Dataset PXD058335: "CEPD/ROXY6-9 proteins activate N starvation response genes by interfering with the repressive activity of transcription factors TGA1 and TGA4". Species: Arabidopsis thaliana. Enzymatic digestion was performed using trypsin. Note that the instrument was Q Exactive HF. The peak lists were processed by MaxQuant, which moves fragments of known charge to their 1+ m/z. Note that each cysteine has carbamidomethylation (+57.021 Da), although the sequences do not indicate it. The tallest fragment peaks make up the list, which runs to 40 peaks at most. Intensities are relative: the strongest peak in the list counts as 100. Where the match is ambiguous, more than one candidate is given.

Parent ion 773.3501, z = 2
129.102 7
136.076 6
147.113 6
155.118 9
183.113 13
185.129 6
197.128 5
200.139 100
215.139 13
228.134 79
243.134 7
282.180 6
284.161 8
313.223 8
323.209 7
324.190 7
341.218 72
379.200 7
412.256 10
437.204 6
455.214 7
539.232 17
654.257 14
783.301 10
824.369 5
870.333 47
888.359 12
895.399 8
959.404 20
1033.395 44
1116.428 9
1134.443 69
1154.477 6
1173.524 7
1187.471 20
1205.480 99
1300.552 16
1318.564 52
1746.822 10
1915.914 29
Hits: {"NLLATYSEDCTMK": 0.99}
Calculated monoisotopic mass: 1544.6851 Da | Explained intensity: 81% | Measured neutral mass: 1544.686 Da | Order not shown by the fragments: N1-L2, T11-M12
Annotation:
129.102 7 y1-H2O
136.076 6 immonium Y
147.113 6 y1
155.118 9 ?
183.113 13 ?
185.129 6 int LA
197.128 5 ?
200.139 100 a2
215.139 13 ?
228.134 79 b2
243.134 7 ?
282.180 6 ?
284.161 8 ?
313.223 8 a3
323.209 7 b3-H2O
324.190 7 b3-NH3
341.218 72 b3
379.200 7 y3
412.256 10 b4
437.204 6 ?
455.214 7 ?
539.232 17 y4
654.257 14 y5
783.301 10 y6
824.369 5 ?
870.333 47 y7
888.359 12 ?
895.399 8 ?
959.404 20 ?
1033.395 44 y8
1116.428 9 y9-H2O
1134.443 69 y9
1154.477 6 ?
1173.524 7 ?
1187.471 20 y10-H2O
1205.480 99 y10
1300.552 16 y11-H2O
1318.564 52 y11
1746.822 10 ?
1915.914 29 ?